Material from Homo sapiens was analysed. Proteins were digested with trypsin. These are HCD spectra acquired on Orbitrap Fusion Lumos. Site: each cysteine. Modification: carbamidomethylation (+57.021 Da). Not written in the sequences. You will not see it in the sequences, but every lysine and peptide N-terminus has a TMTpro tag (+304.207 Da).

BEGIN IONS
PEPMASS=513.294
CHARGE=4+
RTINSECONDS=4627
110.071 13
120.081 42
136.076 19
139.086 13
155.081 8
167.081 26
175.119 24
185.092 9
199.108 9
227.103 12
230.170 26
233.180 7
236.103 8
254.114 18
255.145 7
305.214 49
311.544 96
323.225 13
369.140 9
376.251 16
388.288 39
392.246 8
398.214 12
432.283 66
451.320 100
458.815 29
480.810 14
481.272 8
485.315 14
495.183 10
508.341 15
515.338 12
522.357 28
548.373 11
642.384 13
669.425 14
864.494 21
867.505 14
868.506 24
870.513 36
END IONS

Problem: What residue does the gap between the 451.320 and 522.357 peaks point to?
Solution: Subtraction gives 71.037, which matches the residue mass of alanine (A) (71.037).

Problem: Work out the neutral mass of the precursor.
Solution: 2049.147 Da, which is the difference m/z − 1.00728 multiplied by 4.

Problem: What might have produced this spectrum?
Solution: GKS[Phospho]PPPEFAK
Confidence in the match: 0.99

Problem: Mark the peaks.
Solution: imm F (120.081) | tag ion (305.214) | b3-H3PO4^2+ (432.283) | y1 (451.320) | b4-H3PO4^2+ (480.810) | b3^2+ (481.272) | y2 (522.357) | b7-H3PO4^2+ (642.384) | y3 (669.425)

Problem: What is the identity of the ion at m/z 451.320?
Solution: It is y1 at m/z 451.320: the last residue (K), charge 1+.